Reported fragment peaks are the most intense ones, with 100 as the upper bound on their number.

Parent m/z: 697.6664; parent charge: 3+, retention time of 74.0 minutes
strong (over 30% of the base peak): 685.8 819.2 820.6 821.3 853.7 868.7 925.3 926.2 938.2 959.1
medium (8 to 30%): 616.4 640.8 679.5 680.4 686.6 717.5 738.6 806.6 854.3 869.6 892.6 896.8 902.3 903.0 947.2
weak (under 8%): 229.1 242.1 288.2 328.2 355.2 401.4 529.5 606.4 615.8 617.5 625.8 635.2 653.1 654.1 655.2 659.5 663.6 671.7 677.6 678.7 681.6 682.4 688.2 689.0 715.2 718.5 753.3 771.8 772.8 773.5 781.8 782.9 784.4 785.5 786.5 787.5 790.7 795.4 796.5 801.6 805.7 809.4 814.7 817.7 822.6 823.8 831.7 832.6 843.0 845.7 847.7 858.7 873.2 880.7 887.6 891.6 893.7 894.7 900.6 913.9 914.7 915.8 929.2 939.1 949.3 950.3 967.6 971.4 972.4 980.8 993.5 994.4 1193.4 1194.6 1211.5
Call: VVSWYDNEMSYTSQLIR (confidence 0.90)
Formula: C93H139N23O30S
Calculated mass: 2089.9779 Da
Explained intensity: 15%
Bonds covered: 11 of 16
Protein: Glyceraldehyde-3-phosphate dehydrogenase (gapA, Q181T9)
Location: 309-325
Protein's organism: Clostridioides difficile
Observed mass: 2089.977 Da
Order not fixed by the main ion series: S3-Y5, D6-E8
Fragment annotation: 288.2 (y2); 401.4 (y3); 529.5 (y4); 616.4 (y5); 617.5 (y5 isotope); 635.2 (b5); 717.5 (y6); 718.5 (y6 isotope); 738.6 (b12(2+)); 902.3 (b15(2+)); 947.2 (y15(2+)); 959.1 (b16(2+)); 967.6 (y8); 993.5 (b8); 1211.5 (b10)

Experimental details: This one is from Clostridioides difficile 630. Peptides were generated by digestion with trypsin. MS instrument: LTQ Orbitrap Velos | fragmentation: CID. The fragment scans are low resolution (about ±0.5 m/z).